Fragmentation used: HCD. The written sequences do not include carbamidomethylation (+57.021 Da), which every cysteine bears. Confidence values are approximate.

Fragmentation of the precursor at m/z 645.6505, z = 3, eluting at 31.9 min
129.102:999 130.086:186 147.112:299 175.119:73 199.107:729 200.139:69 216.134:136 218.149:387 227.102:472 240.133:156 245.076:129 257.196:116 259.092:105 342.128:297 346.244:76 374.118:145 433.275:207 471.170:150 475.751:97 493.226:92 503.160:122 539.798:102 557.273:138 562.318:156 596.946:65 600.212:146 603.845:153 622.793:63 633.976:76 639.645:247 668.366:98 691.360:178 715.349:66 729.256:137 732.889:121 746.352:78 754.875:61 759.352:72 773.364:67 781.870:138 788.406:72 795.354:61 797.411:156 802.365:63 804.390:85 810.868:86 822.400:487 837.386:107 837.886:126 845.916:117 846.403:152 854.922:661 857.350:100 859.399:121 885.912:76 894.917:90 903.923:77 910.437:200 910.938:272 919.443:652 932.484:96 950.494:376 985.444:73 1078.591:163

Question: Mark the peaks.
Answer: 147.112 -> y1 +K; 218.149 -> y2 +A; 346.244 -> y3 +K; 433.275 -> y4 +S; 562.318 -> y5 +E; 691.360 -> y6 +E; 822.400 -> y7 +M; 950.494 -> y8 +K; 475.751 -> y8++; 1078.591 -> y9 +K; 539.798 -> y9++; 603.845 -> y10++ +K; 668.366 -> y11++ +E; 732.889 -> y12++ +E; 797.411 -> y13++ +E; 854.922 -> y14++ +D; 919.443 -> y15++ +E; 227.102 -> b2 +PE; 342.128 -> b3 +D; 471.170 -> b4 +E; 600.212 -> b5 +E; 729.256 -> b6 +E; 857.350 -> b7 +K; 985.444 -> b8 +K; 493.226 -> b8++; 557.273 -> b9++ +K; 622.793 -> b10++ +M; 795.354 -> b13++ +EES; 859.399 -> b14++ +K; 894.917 -> b15++ +A; 129.102 -> y1-H2O; 130.086 -> y1-NH3; 200.139 -> y2-H2O; 804.390 -> y7-H2O; 932.484 -> y8-H2O; 788.406 -> y13-H2O++; 845.916 -> y14-H2O++; 846.403 -> y14-NH3++; 910.437 -> y15-H2O++; 910.938 -> y15-NH3++; 885.912 -> b15-H2O++; 199.107 -> a2; 639.645 -> p-H2O+++; 216.134 -> internal SK; 245.076 -> internal ED; 257.196 -> internal KK; 259.092 -> internal EE; 374.118 -> internal EDE; 503.160 -> internal EDEE

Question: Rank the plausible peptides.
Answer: PEDEEEKKKMEESKAK
Confidence in the match: 99%
Runners-up: none found

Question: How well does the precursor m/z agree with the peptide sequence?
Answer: From the calculated m/z, 645.6507, an error of -0.3 ppm follows.

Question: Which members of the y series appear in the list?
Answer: y1, y2, y3, y4, y5, y6, y7, y8, y9, y10, y11, y12, y13, y14 and y15.

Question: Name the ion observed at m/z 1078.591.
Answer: The m/z 1078.591 peak is y9, meaning the last 9 residues (KKMEESKAK), charge 1+.

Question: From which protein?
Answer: Heat shock protein HSP 90-beta (HSP90AB1, P08238), residues 544 to 559.